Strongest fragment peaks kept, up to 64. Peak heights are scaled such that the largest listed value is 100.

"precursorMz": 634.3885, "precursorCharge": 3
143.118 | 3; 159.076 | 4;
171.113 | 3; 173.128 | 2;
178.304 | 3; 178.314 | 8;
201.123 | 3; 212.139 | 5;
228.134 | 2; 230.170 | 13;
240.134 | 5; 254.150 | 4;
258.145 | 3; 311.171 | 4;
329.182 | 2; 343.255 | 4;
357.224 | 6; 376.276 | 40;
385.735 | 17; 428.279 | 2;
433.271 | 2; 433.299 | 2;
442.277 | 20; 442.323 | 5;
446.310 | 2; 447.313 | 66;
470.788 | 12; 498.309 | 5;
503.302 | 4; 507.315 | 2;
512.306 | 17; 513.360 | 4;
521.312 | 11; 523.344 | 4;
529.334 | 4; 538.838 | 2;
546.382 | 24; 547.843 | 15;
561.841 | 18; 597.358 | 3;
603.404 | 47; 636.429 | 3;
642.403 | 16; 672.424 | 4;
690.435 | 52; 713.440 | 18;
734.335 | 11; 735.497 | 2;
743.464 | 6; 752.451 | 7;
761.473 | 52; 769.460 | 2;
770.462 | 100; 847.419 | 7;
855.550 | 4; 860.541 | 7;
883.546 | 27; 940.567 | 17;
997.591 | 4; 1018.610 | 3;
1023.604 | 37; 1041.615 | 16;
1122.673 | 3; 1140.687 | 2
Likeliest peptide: (tmt)-LVAEAGIGTVASGVAK(tmt)
Est. probability: 99%
Other possibilities: none in contention
Formula: C79[13C]8H151N19[15N]2O25
Monoisotopic mass: 1900.1399 Da
Error: +2.0 ppm
Neutral mass: 1900.144 Da
Residues the ladder does not order: none
Explained peaks: int VA-CO at 143.118, int GT at 159.076, int VA at 171.113, int TV-CO at 173.128, int TV at 201.123, int GIG at 228.134, tag ion at 230.170, int GTV-H2O at 240.134, int GTV at 258.145, int GIGT at 329.182, b1 at 343.255, y1 at 376.276, b2 at 442.323, y2 at 447.313, b3 at 513.360, y3 at 546.382, y4 at 603.404, b4 at 642.403, y5-H2O at 672.424, y5 at 690.435, b5 at 713.440, y6-H2O at 743.464, b6-H2O at 752.451, y6 at 761.473, b6 at 770.462, a7 at 855.550, y7 at 860.541, b7 at 883.546, b8 at 940.567, y9 at 1018.610, b9-H2O at 1023.604, b9 at 1041.615, b10-H2O at 1122.673, b10 at 1140.687

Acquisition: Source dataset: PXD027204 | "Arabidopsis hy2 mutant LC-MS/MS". Derived from Arabidopsis thaliana. Conditions of this sample: strain: Col-4; material: seedlings; genotype: wild type; medium: half-strength Murashige and Skoog, 1% sucrose, agar; fraction: 5. The protease used was trypsin. Fragment spectra were generated by HCD and measured on Orbitrap Fusion Lumos.